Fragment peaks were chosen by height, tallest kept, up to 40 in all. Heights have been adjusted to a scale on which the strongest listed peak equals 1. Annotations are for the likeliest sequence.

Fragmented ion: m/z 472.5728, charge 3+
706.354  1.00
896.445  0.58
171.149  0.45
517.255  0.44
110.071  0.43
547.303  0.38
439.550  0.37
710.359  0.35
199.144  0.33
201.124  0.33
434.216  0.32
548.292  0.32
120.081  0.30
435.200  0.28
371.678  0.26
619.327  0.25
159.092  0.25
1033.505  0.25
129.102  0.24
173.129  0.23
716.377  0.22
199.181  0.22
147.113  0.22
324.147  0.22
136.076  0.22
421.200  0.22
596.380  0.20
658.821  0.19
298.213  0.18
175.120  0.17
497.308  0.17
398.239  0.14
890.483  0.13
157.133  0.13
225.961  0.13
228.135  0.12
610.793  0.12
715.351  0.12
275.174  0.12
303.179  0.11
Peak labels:
b5+	706.354
y6+	896.445
y7++	517.255
imm H	110.071
y4+	547.303
y9+++	439.550
y5+	710.359
y3+	434.216
b6++	435.200
imm W	159.092
y7+	1033.505
internal WH	324.147
imm Y	136.076
internal PWH	421.200
y9++	658.821
y1+	175.120
y2+	303.179
Candidate: VPWHWYLMQR (0.99)
Modified residues: none
Chemical formula: C69H94N18O13S
Calculated monoisotopic mass: 1414.6968 Da
Error: -0.2 ppm
Bond coverage: 8 of 9
Observed mass: 1414.697 Da
Order not fixed by the main ion series: P2-W3

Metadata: Sample origin: Scophthalmus maximus. The sample: material: liver lipid droplets; time: 48 hours post-injection; treatment: PBS injection (control). The digest was prepared with trypsin. Fragmentation: HCD; instrument: Q Exactive HF.